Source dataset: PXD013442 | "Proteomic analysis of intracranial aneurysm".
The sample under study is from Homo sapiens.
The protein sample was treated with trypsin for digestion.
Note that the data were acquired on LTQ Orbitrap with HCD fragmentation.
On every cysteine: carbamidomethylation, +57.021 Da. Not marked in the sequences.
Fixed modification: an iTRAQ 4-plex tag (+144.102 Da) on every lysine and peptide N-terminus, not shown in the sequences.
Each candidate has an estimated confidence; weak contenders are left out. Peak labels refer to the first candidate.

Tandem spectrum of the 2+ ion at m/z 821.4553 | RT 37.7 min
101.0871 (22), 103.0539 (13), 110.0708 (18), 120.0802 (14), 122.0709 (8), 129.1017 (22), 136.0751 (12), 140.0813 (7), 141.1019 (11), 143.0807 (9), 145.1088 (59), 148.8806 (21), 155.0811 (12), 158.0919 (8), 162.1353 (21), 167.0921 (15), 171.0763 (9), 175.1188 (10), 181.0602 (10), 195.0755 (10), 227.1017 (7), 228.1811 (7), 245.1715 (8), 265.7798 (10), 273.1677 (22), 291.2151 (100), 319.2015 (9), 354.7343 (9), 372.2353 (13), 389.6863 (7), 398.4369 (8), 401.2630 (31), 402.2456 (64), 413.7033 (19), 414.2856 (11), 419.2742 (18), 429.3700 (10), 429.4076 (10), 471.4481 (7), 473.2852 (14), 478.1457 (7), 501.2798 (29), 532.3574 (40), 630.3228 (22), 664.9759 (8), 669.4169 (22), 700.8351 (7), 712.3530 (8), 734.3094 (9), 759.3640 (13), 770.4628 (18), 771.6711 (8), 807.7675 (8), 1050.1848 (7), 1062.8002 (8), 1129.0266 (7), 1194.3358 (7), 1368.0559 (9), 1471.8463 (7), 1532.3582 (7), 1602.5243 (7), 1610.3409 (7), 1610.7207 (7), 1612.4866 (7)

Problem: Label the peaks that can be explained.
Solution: 291.2151 y1 +K, 419.2742 y2 +Q, 532.3574 y3 +L, 669.4169 y4 +H, 770.4628 y5 +T, 273.1677 b1 +Q, 372.2353 b2 +V, 501.2798 b3 +E, 630.3228 b4 +E, 759.3640 b5 +E, 401.2630 y2-H2O, 402.2456 y2-NH3, 245.1715 a1, 473.2852 a3, 110.0708 imm. H, 145.1088 tag ion

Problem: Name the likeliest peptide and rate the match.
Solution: QVEEELTHLQK (confident, 99%)

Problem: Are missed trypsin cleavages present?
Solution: No site was missed.

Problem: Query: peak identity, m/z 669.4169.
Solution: m/z 669.4169 is y4: the last 4 residues (HLQK), charge 1+.

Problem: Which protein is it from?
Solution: Isoform 2 of Tropomyosin alpha-4 chain (TPM4, P67936-2), residues 38 to 48.

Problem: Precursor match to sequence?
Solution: The theoretical value, m/z 821.4561, yields a relative error of -1.0 ppm.